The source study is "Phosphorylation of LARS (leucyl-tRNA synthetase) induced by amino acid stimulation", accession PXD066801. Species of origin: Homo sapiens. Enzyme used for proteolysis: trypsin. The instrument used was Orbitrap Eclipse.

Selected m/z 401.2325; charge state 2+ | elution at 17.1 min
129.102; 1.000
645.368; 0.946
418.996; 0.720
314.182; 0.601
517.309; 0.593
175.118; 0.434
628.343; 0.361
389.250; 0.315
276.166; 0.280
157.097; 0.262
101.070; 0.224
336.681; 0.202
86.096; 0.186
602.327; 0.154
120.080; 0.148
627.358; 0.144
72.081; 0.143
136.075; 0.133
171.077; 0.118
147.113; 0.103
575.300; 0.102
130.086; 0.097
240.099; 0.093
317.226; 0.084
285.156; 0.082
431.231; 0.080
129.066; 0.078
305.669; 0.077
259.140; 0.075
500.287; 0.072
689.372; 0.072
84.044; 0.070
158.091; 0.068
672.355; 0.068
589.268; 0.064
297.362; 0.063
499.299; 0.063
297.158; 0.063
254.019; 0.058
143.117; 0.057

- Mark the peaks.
  72.081 immonium V | 84.044 immonium Q-17 | 86.096 immonium L/I | 101.070 immonium Q | 129.102 a(2) | 157.097 b(2) | 158.091 y(1)-17 | 175.118 y(1) | 259.140 y(2)-17 | 276.166 y(2) | 285.156 b(3) | 314.182 y(5)-18^2+ | 389.250 y(3) | 499.299 y(4)-18 | 500.287 y(4)-17 | 517.309 y(4) | 628.343 y(5)-17 | 645.368 y(5)

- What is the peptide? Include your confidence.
  GVQQLTR (confident, 99%)

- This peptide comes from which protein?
  SCY1-like protein 2 (SCYL2, Q6P3W7), residues 89 to 95.

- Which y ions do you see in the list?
  y1, y2, y3, y4 and y5.

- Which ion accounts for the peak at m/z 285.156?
  For m/z 285.156, the assignment is b(3): the first 3 residues (GVQ), charge 1+.

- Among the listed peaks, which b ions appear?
  b2 and b3.